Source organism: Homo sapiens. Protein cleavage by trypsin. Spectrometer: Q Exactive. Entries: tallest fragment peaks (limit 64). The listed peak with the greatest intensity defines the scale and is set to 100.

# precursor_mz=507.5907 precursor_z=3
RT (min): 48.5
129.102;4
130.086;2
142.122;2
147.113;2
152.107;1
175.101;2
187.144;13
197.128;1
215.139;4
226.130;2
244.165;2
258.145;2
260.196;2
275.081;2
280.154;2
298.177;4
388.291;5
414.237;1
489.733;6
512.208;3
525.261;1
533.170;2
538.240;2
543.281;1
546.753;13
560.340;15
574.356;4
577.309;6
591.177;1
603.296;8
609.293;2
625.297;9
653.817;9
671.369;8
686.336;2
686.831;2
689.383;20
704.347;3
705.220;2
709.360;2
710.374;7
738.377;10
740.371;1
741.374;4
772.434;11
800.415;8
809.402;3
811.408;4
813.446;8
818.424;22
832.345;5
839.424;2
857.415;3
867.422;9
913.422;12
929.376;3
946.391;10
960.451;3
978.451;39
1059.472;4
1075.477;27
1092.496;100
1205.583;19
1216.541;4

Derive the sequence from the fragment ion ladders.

The precursor appears at m/z 507.5907 with charge 3+; its neutral mass is 1519.750 Da.

y-ion series, C-terminus onward, starting at 19.018 (water plus a proton):
y1 147.113: +128.095 = K
y2 260.196: +113.083 = L/I
y3 388.291: +128.095 = K
y5 560.340: +172.049 = a gap consistent with D + G
y6 689.383: +129.043 = E
y7 818.424: +129.041 = E
y8 978.451: +160.027 = C(+57.02)
y9 1092.496: +114.045 = N
y10 1205.583: +113.087 = L/I
Final y -> MH+: 315.17 = an unread stretch

The steps fix (315.17 Da)LNC[Carbamidomethyl]EE(172.049 Da)KLK, where a mass stands for residues that they leave open. Leu and Ile weigh the same, so both are written L.

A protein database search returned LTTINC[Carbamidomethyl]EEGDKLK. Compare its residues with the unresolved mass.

LTT weighs 315.179, for the gap of 315.17.
GD weighs 172.048, for the gap of 172.049.
Whole peptide: calculated 1519.755 Da, measured 1519.750.

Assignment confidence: 99%
Ions assigned: 147.11 y1, 260.20 y2, 388.29 y3, 560.34 y5, 689.38 y6, 818.42 y7, 978.45 y8, 489.73 y8²⁺, 1092.50 y9, 546.75 y9²⁺, 1205.58 y10, 603.30 y10²⁺, 653.82 y11²⁺, 704.35 y12²⁺, 215.14 b2, 129.10 y1-H2O, 130.09 y1-NH3, 671.37 y6-H2O, 800.42 y7-H2O, 960.45 y8-H2O, 1075.48 y9-NH3, 538.24 y9-NH3²⁺, 197.13 b2-H2O, 298.18 b3-H2O, 187.14 a2, 275.08 internal NC[Carbamidomethyl], 414.24 internal GDKL, 533.17 internal NC[Carbamidomethyl]EE